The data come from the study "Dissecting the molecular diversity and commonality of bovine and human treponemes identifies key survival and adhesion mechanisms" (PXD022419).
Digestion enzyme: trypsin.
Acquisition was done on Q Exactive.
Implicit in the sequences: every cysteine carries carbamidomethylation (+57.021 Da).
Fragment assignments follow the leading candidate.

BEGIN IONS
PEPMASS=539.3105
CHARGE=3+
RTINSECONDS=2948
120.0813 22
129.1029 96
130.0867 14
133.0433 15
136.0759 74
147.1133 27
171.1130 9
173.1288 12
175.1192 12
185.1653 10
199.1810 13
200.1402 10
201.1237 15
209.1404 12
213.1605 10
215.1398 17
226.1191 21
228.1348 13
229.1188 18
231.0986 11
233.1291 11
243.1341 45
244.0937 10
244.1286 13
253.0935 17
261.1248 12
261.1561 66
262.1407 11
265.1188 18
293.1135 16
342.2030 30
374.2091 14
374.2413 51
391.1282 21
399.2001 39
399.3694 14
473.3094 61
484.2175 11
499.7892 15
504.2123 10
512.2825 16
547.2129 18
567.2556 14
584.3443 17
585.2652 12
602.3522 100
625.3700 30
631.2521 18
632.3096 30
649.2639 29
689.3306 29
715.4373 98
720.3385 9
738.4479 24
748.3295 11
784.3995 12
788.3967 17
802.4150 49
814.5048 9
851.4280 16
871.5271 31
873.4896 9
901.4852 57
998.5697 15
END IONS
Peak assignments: {"y1-H2O": 129.1029, "y1-NH3": 130.0867, "Imm-C(cam)": 133.0433, "y1": 147.1133, "internal IG": 171.1130, "internal VI-CO": 185.1653, "internal LN-CO": 200.1402, "internal EV-CO": 201.1237, "internal VI": 213.1605, "internal IE-CO": 215.1398, "internal LN": 228.1348, "internal EV": 229.1188, "internal TE": 231.0986, "internal IE": 243.1341, "y2-NH3": 244.1286, "y2": 261.1561, "internal VIE": 342.2030, "y3": 374.2413, "internal TEC": 391.1282, "y4": 473.3094, "internal TECI": 504.2123, "y5-H2O": 584.3443, "y5": 602.3522, "b5": 632.3096, "y6": 715.4373, "b7-H2O": 784.3995, "b7": 802.4150, "y7": 814.5048, "y8": 871.5271, "a8": 873.4896, "b8": 901.4852}
Peptide matches:
#1 IKTECIGVIEVLNK - 0.99
Molecular formula: C71H126N18O22S
Theoretical neutral mass: 1614.9015 Da
Matched intensity: 62%
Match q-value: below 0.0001
Protein: GAF domain-containing protein (FUT82_07225, A0A0B7GTQ0)
Position in protein: 128-141
Residues whose order the peaks leave open: I1-C5
Probable co-eluting peptide: DRM(ox)ETVYENPYILIHDK, charge 4, m/z 538.77; its peaks: y2 262.1407, y3 399.2001, y4 512.2825, y5 625.3700, b5 649.2639, y6 738.4479, b6 748.3295, y8 998.5697